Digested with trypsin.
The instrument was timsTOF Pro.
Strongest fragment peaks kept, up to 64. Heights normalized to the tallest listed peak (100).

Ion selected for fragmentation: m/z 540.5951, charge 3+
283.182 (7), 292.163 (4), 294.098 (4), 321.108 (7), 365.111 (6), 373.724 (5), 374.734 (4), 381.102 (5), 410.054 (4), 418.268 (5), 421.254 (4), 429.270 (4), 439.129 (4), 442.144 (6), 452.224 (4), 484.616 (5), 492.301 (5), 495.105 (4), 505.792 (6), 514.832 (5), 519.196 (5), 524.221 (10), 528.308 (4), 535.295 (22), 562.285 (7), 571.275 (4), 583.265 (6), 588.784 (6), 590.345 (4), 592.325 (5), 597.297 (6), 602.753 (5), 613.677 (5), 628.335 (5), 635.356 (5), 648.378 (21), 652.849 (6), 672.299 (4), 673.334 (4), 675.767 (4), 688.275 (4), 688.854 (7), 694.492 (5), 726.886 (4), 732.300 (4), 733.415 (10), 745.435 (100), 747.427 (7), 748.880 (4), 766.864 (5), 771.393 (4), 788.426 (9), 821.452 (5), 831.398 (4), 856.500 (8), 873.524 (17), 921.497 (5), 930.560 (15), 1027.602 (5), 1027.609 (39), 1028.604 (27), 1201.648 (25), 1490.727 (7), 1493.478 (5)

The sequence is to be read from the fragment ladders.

At charge 3+, a precursor m/z of 540.5951 gives a neutral mass of 1618.763 Da.

y ladder, starting at 19.018 for water plus a proton, read from the C-terminus:
y ion 421.254: +402.236 = a gap that this step does not resolve
y ion 535.295: +114.041 = N
y ion 648.378: +113.083 = L/I
y ion 745.435: +97.057 = P
y ion 873.524: +128.089 = K
y ion 930.560: +57.036 = G
y ion 1027.602: +97.042 = P
y ion 1201.648: +174.046 = C(+71.04)
y ion 1490.727: +289.079 = a gap consistent with C(+71.04) + D
From the last y ion to the whole peptide (MH+): 129.04 = E

Putting the steps together: E(289.079 Da)C[+71.0371]PGKPLN(402.236 Da). This is not a full sequence. Any L could be I.

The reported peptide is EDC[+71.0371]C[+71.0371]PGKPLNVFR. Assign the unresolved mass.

289.079 Da is DC[+71.0371], whose residues add up to 289.073.
402.236 Da is VFR, whose residues add up to 402.238.
Calculated mass 1618.760 Da; observed 1618.763 Da.

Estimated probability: 99%
Peaks accounted for:
ion	m/z
y3	421.254
y9-NH3++	505.792
y4	535.295
y5	648.378
y6	745.435
y7-NH3	856.500
y7	873.524
y8	930.560
y9	1027.602
y10	1201.648
y12	1490.727